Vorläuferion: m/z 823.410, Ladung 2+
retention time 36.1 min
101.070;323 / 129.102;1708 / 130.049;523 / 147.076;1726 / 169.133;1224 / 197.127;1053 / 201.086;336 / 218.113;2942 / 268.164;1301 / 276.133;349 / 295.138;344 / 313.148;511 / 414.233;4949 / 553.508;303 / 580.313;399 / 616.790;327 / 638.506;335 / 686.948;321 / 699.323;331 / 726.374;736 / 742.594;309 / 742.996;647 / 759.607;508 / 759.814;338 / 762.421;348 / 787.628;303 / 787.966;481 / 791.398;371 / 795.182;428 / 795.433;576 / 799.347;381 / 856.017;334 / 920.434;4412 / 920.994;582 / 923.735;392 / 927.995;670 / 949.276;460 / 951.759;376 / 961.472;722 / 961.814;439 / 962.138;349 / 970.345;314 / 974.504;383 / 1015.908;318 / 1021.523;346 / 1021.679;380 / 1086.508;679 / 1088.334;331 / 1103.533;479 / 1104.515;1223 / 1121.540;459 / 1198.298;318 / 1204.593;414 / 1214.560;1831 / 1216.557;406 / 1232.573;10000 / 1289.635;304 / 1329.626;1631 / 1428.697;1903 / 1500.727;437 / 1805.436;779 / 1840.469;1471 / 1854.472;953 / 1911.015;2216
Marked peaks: 147.076: y1+, 218.113: y2+, 414.233: y4+, 726.374: y7+, 920.434: b7+, 1104.515: b9+, 1232.573: b10+, 616.790: b10++, 1329.626: b11+, 1428.697: b12+, 130.049: y1-NH3+, 201.086: y2-NH3+, 1086.508: b9-H2O+, 1214.560: b10-H2O+, 169.133: int PV-CO, 197.127: int PV, 268.164: int PVA, 295.138: int PSQ-H2O, 313.148: int PSQ, 101.070: immonium Q
Top hit: KLQYEEEPSQPVAQ [almost certain, 99%]
PTMs: none | Calculated mass: 1644.7995 Da | Matched intensity: 62% | Backbone bonds with an ion: 6 of 13 | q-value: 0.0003 | Taxon: Bos taurus | Neutral mass: 1644.805 Da | Order not fixed by the main ion series: K1-E7, P8-S9

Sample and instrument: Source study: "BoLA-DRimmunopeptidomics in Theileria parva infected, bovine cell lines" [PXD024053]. This one is from Bos taurus. The peptides were not produced by a protease digestion step.